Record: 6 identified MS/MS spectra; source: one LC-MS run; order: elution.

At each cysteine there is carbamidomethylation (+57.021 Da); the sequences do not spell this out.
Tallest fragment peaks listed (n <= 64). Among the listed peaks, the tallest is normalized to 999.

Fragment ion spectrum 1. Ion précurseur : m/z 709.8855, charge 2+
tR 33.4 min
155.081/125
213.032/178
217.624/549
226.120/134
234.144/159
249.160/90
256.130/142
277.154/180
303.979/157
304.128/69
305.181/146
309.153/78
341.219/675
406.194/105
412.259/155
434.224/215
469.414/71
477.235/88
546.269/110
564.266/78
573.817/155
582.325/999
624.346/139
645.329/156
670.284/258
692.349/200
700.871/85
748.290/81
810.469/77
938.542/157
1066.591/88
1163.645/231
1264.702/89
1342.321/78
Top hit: GPTPQQTPTVAPPK (0.99)
Annotated peaks:
  155.08 b2+
  226.12 internal-PQ
  256.13 b3+
  341.22 y3+
  412.26 y4+
  573.82 y11-NH3++
  582.33 y11++
  624.35 y12-NH3++
  810.47 y8+
  938.54 y9+
  1066.59 y10+
  1163.65 y11+
  1264.70 y12+

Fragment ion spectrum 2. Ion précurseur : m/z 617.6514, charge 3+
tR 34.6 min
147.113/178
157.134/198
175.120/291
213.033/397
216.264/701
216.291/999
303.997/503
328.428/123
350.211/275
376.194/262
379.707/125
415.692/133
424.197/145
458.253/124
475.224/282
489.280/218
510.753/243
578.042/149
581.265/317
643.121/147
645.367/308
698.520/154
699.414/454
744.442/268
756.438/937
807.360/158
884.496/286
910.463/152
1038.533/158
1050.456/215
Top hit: LGHGSEPSTTQGPLINSR (0.90)
Annotated peaks:
  175.12 y1+
  350.21 y6++
  376.19 y3+
  475.22 b10-H2O++
  489.28 y4+
  581.27 b6+
  699.41 y6+
  756.44 y7+
  884.50 y8+

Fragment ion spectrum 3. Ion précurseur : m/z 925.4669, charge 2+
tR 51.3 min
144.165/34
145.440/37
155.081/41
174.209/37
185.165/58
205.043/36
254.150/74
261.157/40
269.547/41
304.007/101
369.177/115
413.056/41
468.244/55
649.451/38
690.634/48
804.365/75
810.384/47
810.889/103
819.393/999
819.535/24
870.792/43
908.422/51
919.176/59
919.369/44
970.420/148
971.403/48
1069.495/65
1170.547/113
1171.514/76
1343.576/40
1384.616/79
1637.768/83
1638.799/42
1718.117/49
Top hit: VLPGVDVTVGHEEEQGGK (0.90)
Annotated peaks:
  155.08 internal-PG
  185.17 a2+
  254.15 internal-PGV
  261.16 y3+
  369.18 internal-PGVD
  468.24 internal-PGVDV
  810.38 y16-H2O++
  810.89 y16-NH3++
  819.39 y16++
  970.42 y9+
  1069.50 y10+
  1170.55 y11+
  1384.62 y13+
  1637.77 y16+

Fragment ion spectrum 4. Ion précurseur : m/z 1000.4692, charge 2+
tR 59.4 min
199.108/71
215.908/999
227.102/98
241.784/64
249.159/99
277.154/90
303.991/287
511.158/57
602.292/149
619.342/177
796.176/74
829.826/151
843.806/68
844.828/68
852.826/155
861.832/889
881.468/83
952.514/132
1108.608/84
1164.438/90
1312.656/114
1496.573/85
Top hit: DVDQTEGM[Oxidation]GVAYVSNSIAK (0.90)
Annotated peaks:
  619.34 y6+
  881.47 y8+
  952.51 y9+
  1108.61 y11+
  1312.66 y13+

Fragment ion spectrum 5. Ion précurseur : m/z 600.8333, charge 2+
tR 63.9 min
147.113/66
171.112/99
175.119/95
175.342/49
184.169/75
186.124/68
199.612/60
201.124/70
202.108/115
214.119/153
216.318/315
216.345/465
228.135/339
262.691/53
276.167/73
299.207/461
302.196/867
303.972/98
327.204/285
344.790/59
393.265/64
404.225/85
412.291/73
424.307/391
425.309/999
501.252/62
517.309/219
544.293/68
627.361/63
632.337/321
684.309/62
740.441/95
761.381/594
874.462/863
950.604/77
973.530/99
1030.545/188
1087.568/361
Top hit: IGGVLEDLQTR (0.99)
Annotated peaks:
  171.11 b2+
  175.12 y1+
  214.12 internal-GGV
  228.14 b3+
  276.17 y2+
  299.21 a4+
  327.20 b4+
  404.23 y3+
  517.31 y4+
  544.29 y10++
  632.34 y5+
  761.38 y6+
  874.46 y7+
  973.53 y8+
  1030.55 y9+
  1087.57 y10+

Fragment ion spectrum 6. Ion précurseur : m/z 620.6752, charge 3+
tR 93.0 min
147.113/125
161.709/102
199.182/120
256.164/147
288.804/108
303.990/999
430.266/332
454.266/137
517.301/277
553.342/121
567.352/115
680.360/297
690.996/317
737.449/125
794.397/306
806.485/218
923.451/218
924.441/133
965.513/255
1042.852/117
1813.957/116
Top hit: LPSGLVVASLENYSPVSK (0.90)
Annotated peaks:
  147.11 y1+
  430.27 y4+
  454.27 internal-PSGLV
  517.30 y5+
  567.35 b6+
  680.36 y6+
  737.45 b8+
  794.40 y7+
  806.49 b9-H2O+
  923.45 y8+

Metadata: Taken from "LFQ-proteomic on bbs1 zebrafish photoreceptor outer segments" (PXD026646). Organism(s): Danio rerio. Study of the role of Bbs1/BBSome in zebrafish photoreceptor outer segment protein composition. Outer segments were mechanically isolated and sucrose-gradient enriched from adult (5 month) zygotic bbs1 mutants and wild-type sibling controls (4 pooled samples each) and analysed by label-free quantitative proteomics. Recorded for this sample: material: photoreceptor outer segments (retina); genotype: bbs1 knockout; time: adult, 5 months; extract: sucrose gradient enriched outer segments. Enzyme used for proteolysis: trypsin. The spectra come from Q Exactive HF, and fragmentation was by HCD.